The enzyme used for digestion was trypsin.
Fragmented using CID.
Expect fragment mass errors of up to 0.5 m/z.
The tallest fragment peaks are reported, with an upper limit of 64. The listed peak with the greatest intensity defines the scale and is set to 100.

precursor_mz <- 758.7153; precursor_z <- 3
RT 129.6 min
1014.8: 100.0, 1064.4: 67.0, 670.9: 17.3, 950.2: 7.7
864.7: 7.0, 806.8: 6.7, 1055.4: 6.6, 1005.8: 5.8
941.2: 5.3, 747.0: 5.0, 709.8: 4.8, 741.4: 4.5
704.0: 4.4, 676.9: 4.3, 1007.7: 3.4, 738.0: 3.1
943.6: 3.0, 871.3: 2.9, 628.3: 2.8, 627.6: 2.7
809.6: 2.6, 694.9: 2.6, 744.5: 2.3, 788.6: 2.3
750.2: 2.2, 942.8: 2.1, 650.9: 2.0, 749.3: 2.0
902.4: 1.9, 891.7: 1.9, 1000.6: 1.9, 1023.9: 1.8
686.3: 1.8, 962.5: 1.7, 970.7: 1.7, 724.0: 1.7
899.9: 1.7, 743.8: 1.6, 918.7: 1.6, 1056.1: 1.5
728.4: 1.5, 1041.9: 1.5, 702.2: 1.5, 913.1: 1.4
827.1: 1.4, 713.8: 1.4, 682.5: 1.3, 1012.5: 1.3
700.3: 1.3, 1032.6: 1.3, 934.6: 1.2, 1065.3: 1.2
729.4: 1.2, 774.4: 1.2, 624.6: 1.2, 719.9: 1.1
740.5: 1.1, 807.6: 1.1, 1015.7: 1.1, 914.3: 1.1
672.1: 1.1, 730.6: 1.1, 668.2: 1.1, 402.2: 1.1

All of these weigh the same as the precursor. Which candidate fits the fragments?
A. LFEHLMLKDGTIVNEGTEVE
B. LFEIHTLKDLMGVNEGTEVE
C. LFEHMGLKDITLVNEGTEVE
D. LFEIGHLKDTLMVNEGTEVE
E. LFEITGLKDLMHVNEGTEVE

Candidate E: LFEITGLKDLMHVNEGTEVE.

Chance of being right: 0.98
Peak labels: 670.9: b18-H2O+++ | 950.2: b17++ | 1007.7: y18++ | 1014.8: b18++ | 1064.4: b19++